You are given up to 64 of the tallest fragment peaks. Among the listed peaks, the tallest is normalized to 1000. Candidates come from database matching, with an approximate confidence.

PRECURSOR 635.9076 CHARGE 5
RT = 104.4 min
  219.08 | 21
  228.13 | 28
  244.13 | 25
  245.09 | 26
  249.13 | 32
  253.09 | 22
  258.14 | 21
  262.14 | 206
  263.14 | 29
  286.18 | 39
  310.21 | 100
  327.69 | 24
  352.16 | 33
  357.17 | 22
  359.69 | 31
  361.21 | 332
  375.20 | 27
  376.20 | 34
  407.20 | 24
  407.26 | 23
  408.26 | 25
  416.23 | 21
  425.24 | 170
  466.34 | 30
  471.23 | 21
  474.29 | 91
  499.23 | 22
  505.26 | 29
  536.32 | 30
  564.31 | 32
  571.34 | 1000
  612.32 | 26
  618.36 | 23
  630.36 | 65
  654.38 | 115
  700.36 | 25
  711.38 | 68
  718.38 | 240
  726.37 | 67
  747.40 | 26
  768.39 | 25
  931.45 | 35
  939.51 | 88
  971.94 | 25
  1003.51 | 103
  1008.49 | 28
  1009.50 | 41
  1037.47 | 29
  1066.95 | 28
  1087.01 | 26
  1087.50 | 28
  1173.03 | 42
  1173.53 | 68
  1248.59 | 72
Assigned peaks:
ion	m/z
y2 +DK	262.14
y3 +V	361.21
y4 +I	474.29
y5 +P	571.34
y5^2	286.18
y6 +M[Oxidation]	718.38
y6^2	359.69
y7^2 +I	416.23
y9 +N[Deamidated]G	1003.51
b5	564.31
b6 +F	711.38
b7 +G	768.39
b11	1248.59
b17^2	971.94
b18^2 +M	1037.47
b19^2 +V	1087.01
b21^2 +N[Deamidated]G	1173.03
y2-H2O	244.13
y6-CH4SO	654.38
y6-H2O	700.36
y9-CH4SO	939.51
a5	536.32
internal-DH	253.09
internal-PIV	310.21
internal-VDH	352.16
internal-PIVD	425.24
internal-VDHF	499.23
b21^2+i	1173.53
Best candidate: VLVDHFGYTTDGKHEQDMVN[Deamidated]GIM[Oxidation]PIVDK (confidence 90%)
PTMs: deamidation on N20 and oxidation on M23; Molecular formula: C139H215N35O46S2; Calculated monoisotopic mass: 3174.5002 Da; Error: +0.4 ppm; Backbone bonds with an ion: 13 of 27; Precursor neutral mass: 3174.502 Da

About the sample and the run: The proteins underwent trypsin digestion. The mass spectrometer was Q Exactive Plus.